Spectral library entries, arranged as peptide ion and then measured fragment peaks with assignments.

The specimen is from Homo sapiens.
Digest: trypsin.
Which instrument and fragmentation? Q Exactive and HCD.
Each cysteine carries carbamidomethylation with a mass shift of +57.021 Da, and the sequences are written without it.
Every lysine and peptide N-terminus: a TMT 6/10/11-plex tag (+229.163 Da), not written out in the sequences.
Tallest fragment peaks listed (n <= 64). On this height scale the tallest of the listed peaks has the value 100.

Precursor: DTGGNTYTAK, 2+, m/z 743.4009
[
m_z:136.076, abundance:3, label:imm(Y)
m_z:138.055, abundance:3
m_z:149.045, abundance:4
m_z:150.031, abundance:2
m_z:151.486, abundance:2
m_z:167.056, abundance:3
m_z:173.150, abundance:3
m_z:175.118, abundance:3
m_z:175.156, abundance:4
m_z:186.153, abundance:4
m_z:188.160, abundance:9
m_z:201.087, abundance:4
m_z:217.970, abundance:3
m_z:225.357, abundance:3
m_z:230.170, abundance:100, label:tag ion
m_z:248.180, abundance:25
m_z:273.212, abundance:18
m_z:278.008, abundance:3
m_z:286.907, abundance:3
m_z:301.059, abundance:4
m_z:323.238, abundance:4
m_z:345.197, abundance:46, label:b1
m_z:357.178, abundance:5
m_z:359.028, abundance:4
m_z:376.276, abundance:60, label:y1
m_z:397.369, abundance:4
m_z:418.250, abundance:15, label:a2
m_z:446.243, abundance:14, label:b2
m_z:447.313, abundance:45, label:y2
m_z:454.766, abundance:4
m_z:503.267, abundance:7, label:b3
m_z:530.350, abundance:39, label:y3-H2O
m_z:532.296, abundance:5, label:a4
m_z:548.360, abundance:32, label:y3
m_z:560.287, abundance:5, label:b4
m_z:574.309, abundance:4
m_z:611.881, abundance:4
m_z:646.337, abundance:7, label:a5
m_z:674.331, abundance:36, label:b5
m_z:711.423, abundance:23, label:y4
m_z:721.389, abundance:19
m_z:734.395, abundance:21, label:precursor-H2O++
m_z:747.385, abundance:14, label:a6
m_z:757.366, abundance:14, label:b6-H2O
m_z:775.379, abundance:23, label:b6
m_z:812.470, abundance:16, label:y5
m_z:862.927, abundance:5
m_z:867.006, abundance:4
m_z:910.444, abundance:16, label:a7
m_z:926.515, abundance:7, label:y6
m_z:938.444, abundance:20, label:b7
m_z:983.535, abundance:6, label:y7
m_z:995.467, abundance:6
m_z:1039.490, abundance:26, label:b8
m_z:1092.503, abundance:6
m_z:1110.524, abundance:15, label:b9
m_z:1124.566, abundance:5
m_z:1128.538, abundance:5
m_z:1141.605, abundance:25, label:y9
m_z:1256.632, abundance:7
m_z:1284.643, abundance:6
m_z:1310.659, abundance:6
m_z:1311.647, abundance:7
m_z:1328.667, abundance:97
]
How sure: 0.99

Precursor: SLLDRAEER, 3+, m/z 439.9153
[
m_z:120.081, abundance:32
m_z:132.081, abundance:24
m_z:158.092, abundance:27, label:y1-NH3
m_z:159.092, abundance:87
m_z:170.060, abundance:17
m_z:175.119, abundance:100, label:y1
m_z:230.170, abundance:81, label:tag ion
m_z:248.181, abundance:100
m_z:269.124, abundance:11
m_z:289.207, abundance:12, label:a1
m_z:304.161, abundance:84, label:y2
m_z:317.202, abundance:65, label:b1
m_z:322.162, abundance:16, label:y5-NH3++
m_z:330.674, abundance:82, label:y5++
m_z:354.561, abundance:49
m_z:363.893, abundance:34
m_z:368.210, abundance:23
m_z:376.275, abundance:99
m_z:387.919, abundance:16
m_z:396.915, abundance:14
m_z:402.292, abundance:29, label:a2
m_z:407.754, abundance:23, label:b5++
m_z:410.753, abundance:22
m_z:412.714, abundance:12
m_z:415.923, abundance:22
m_z:417.220, abundance:17
m_z:421.750, abundance:11
m_z:424.750, abundance:12
m_z:430.286, abundance:92, label:b2
m_z:433.205, abundance:21, label:y3
m_z:449.607, abundance:25
m_z:455.258, abundance:40
m_z:458.937, abundance:20
m_z:464.613, abundance:11
m_z:464.947, abundance:17
m_z:469.256, abundance:13
m_z:475.274, abundance:16
m_z:487.307, abundance:41
m_z:488.259, abundance:18
m_z:489.272, abundance:35
m_z:492.623, abundance:11
m_z:493.795, abundance:49
m_z:501.958, abundance:12
m_z:504.241, abundance:58, label:y4
m_z:504.335, abundance:22
m_z:507.793, abundance:23, label:b7++
m_z:511.801, abundance:13
m_z:543.370, abundance:30, label:b3
m_z:545.334, abundance:11
m_z:545.839, abundance:18
m_z:555.316, abundance:14
m_z:558.315, abundance:19
m_z:569.314, abundance:13
m_z:572.315, abundance:16, label:b8++
m_z:580.306, abundance:25
m_z:580.807, abundance:37
m_z:581.315, abundance:40
m_z:582.309, abundance:17
m_z:643.315, abundance:16, label:y5-NH3
m_z:658.397, abundance:44, label:b4
m_z:675.423, abundance:14
m_z:715.336, abundance:12
m_z:758.343, abundance:38, label:y6-NH3
m_z:871.427, abundance:23, label:y7-NH3
]
How sure: 0.99

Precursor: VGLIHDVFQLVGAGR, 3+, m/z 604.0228
[
m_z:120.081, abundance:9, label:imm(F)
m_z:158.092, abundance:5, label:y1-NH3
m_z:165.102, abundance:2
m_z:172.108, abundance:2
m_z:175.119, abundance:7, label:y1
m_z:181.109, abundance:3
m_z:187.108, abundance:2
m_z:214.155, abundance:2, label:QL-CO internal
m_z:215.114, abundance:4, label:y2-NH3
m_z:230.170, abundance:6, label:tag ion
m_z:232.141, abundance:2, label:y2
m_z:235.083, abundance:3
m_z:242.151, abundance:2, label:QL internal
m_z:253.093, abundance:25, label:HD internal
m_z:276.134, abundance:9, label:FQ internal
m_z:286.152, abundance:2, label:y3-NH3
m_z:301.244, abundance:2, label:a1
m_z:303.177, abundance:2, label:y3
m_z:325.162, abundance:2
m_z:329.239, abundance:5, label:b1
m_z:334.151, abundance:3
m_z:343.173, abundance:4, label:y4-NH3
m_z:352.163, abundance:2, label:HDV internal
m_z:353.252, abundance:4
m_z:360.199, abundance:15, label:y4
m_z:361.249, abundance:2
m_z:366.177, abundance:3, label:IHD internal
m_z:375.247, abundance:24, label:b5++
m_z:376.276, abundance:2
m_z:381.212, abundance:2
m_z:386.260, abundance:18, label:b2
m_z:389.218, abundance:5, label:FQL internal
m_z:396.769, abundance:9
m_z:418.764, abundance:2
m_z:432.260, abundance:4
m_z:432.761, abundance:100, label:b6++
m_z:442.241, abundance:3, label:y5-NH3
m_z:459.267, abundance:18, label:y5
m_z:468.297, abundance:12
m_z:471.350, abundance:17, label:a3
m_z:482.295, abundance:14, label:b7++
m_z:488.288, abundance:2, label:VFQL internal
m_z:498.342, abundance:2
m_z:499.345, abundance:65, label:b3
m_z:541.832, abundance:2
m_z:555.830, abundance:3, label:b8++
m_z:564.343, abundance:2
m_z:572.352, abundance:20, label:y6
m_z:584.434, abundance:11, label:a4
m_z:611.426, abundance:2
m_z:612.429, abundance:70, label:b4
m_z:619.858, abundance:3, label:b9++
m_z:682.401, abundance:4
m_z:683.384, abundance:6, label:y7-NH3
m_z:685.408, abundance:3
m_z:700.410, abundance:15, label:y7
m_z:749.488, abundance:2, label:b5
m_z:812.441, abundance:2
m_z:847.479, abundance:30, label:y8
m_z:864.515, abundance:6, label:b6
m_z:946.548, abundance:14, label:y9
m_z:1044.548, abundance:2, label:y10-NH3
m_z:1061.574, abundance:15, label:y10
m_z:1198.632, abundance:3, label:y11
]
How sure: 0.99